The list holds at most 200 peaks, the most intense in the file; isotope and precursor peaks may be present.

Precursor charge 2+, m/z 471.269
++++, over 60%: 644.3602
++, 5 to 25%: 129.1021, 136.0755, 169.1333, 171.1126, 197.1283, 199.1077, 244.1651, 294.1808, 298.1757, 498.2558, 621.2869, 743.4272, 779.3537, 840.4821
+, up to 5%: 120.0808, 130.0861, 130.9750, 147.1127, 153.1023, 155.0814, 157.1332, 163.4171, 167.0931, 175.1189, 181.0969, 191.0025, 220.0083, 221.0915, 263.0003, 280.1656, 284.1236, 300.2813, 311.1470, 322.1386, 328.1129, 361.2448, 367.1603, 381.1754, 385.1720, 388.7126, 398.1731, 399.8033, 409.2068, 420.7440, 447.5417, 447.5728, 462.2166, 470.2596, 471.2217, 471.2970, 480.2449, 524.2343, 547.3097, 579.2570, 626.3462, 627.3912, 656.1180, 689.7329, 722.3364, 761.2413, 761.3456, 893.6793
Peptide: TPVPGETLK
Estimated confidence: near certain, 99%
Mods: none
Monoisotopic mass: 940.5229 Da
Neutral mass: 940.523 Da
Stretches of unproven order: G5-E6, T7-L8
Peak labels: 644.36 = y6, 199.11 = b2, 743.43 = y7, 169.13 = int(PV-CO), 294.18 = int(PVP), 171.11 = a2, 298.18 = b3, 197.13 = int(PV), 129.10 = y1-H2O, 840.48 = y8, 498.26 = int(PGETL), 147.11 = y1, 284.12 = int(PGE), 480.24 = int(PVPGE), 155.08 = int(PG), 385.17 = int(PGET), 626.35 = y6-H2O, 361.24 = y3, 547.31 = y5, 181.10 = b2-H2O, 130.09 = y1-NH3, 280.17 = b3-H2O, 420.74 = y8++

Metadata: Sample organism: Arabidopsis thaliana. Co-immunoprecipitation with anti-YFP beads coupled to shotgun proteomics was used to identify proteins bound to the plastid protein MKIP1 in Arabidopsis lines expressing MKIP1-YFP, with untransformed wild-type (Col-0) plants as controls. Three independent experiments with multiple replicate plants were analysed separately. Experimental condition: strain: Col-0; extract: anti-YFP co-immunoprecipitate. The protease used was trypsin. The mass spectrometer used for acquisition was Q Exactive. Fragment m/z values are singly charged equivalents where a charge could be assigned, and as recorded otherwise.